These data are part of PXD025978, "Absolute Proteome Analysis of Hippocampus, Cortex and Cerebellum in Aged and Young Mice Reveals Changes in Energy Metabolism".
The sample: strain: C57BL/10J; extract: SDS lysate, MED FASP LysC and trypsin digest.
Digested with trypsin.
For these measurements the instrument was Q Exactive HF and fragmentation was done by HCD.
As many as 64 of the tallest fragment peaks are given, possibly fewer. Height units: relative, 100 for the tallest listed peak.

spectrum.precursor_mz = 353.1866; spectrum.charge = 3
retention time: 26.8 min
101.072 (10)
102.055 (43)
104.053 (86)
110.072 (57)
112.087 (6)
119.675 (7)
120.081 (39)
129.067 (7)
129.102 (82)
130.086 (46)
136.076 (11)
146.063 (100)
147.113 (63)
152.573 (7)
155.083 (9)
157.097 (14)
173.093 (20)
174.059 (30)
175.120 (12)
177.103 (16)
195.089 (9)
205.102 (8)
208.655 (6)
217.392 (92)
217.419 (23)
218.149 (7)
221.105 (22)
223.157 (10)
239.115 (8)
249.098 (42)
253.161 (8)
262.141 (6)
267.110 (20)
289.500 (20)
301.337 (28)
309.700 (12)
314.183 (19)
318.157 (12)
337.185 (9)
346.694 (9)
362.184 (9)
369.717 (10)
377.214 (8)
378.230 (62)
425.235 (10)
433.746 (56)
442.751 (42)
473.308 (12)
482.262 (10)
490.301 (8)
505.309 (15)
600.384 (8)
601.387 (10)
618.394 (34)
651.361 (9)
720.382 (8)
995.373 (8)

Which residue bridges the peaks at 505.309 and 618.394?
A residue mass of 113.084, that of leucine or isoleucine (L/I), matches the observed gap of 113.085.

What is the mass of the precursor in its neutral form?
1056.538 Da = 3 × (m/z − 1.00728).

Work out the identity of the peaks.
147.113 [y1 +K] | 505.309 [y4 +RTT] | 253.161 [y4 2+] | 618.394 [y5 +I] | 309.700 [y5 2+] | 378.230 [y6 2+ +H] | 442.751 [y7 2+ +E] | 174.059 [b1 +[+42.0106]-M] | 129.102 [y1-H2O] | 130.086 [y1-NH3] | 600.384 [y5-H2O] | 369.717 [y6-NH3 2+] | 433.746 [y7-H2O 2+] | 146.063 [a1] | 239.115 [int(EH-CO)] | 249.098 [int(EH-H2O)] | 267.110 [int(EH)] | 102.055 [imm E] | 104.053 [imm M] | 110.072 [imm H] | 112.087 [imm R-NH3]

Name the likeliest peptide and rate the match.
* [+42.0106]-MEHIRTTK [99%]

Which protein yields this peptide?
Phosphatidylinositol-3,5-bisphosphate 3-phosphatase MTMR6 (Mtmr6, Q8VE11), residues 1 to 8.

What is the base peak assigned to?
That peak, m/z 146.063, is a1: the first residue (M), charge 1+, minus CO.

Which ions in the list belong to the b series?
b1.